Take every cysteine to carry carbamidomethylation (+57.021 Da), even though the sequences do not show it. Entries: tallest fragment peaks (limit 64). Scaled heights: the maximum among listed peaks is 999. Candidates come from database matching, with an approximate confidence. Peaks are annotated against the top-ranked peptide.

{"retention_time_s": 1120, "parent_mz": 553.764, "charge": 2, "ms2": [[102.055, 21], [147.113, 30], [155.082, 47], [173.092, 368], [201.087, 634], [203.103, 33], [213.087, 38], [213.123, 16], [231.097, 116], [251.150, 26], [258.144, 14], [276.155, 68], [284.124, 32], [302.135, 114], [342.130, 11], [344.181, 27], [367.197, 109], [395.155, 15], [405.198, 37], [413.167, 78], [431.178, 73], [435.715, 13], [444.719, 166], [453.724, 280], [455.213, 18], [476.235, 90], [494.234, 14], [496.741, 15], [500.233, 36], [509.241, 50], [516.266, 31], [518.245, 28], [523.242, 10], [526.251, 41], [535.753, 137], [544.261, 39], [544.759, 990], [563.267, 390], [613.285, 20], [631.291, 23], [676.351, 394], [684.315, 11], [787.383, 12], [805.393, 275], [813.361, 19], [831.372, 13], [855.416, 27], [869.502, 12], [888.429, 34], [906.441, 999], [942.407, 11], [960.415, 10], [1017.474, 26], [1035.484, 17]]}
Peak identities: 147.11 (y1 +K), 276.16 (y2 +E), 405.20 (y3 +E), 476.24 (y4 +A), 563.27 (y5 +S), 676.35 (y6 +L), 805.39 (y7 +E), 906.44 (y8 +T), 453.72 (y8(2+)), 1035.48 (y9 +E), 518.25 (y9(2+)), 201.09 (b2 +AE), 302.14 (b3 +T), 431.18 (b4 +E), 544.26 (b5 +L), 631.29 (b6 +S), 831.37 (b8 +AE), 960.42 (b9 +E), 258.14 (y2-18), 787.38 (y7-18), 888.43 (y8-18), 444.72 (y8-18(2+)), 1017.47 (y9-18), 509.24 (y9-18(2+)), 284.12 (b3-18), 413.17 (b4-18), 526.25 (b5-18), 613.29 (b6-18), 684.32 (b7-18), 813.36 (b8-18), 942.41 (b9-18), 173.09 (a2), 516.27 (a5), 544.76 (precursor-18(2+)), 203.10 (int. ET-28), 213.09 (int. ET-18), 231.10 (int. ET), 344.18 (int. TEL), 102.06 (imm. E)
Peptide: AETELSAEEK
Posterior probability: 0.99
Alternative assignments: none
Modified residues: none
Molecular formula: C45H75N11O21
Intensity explained: 92%
Cleavages seen: 9 of 9
Stretches of unproven order: none

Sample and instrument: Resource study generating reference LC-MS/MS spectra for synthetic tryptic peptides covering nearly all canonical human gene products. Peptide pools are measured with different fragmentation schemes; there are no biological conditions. Experimental condition: run type: standard. Frag. method: HCD. Origin: chemical peptide synthesis.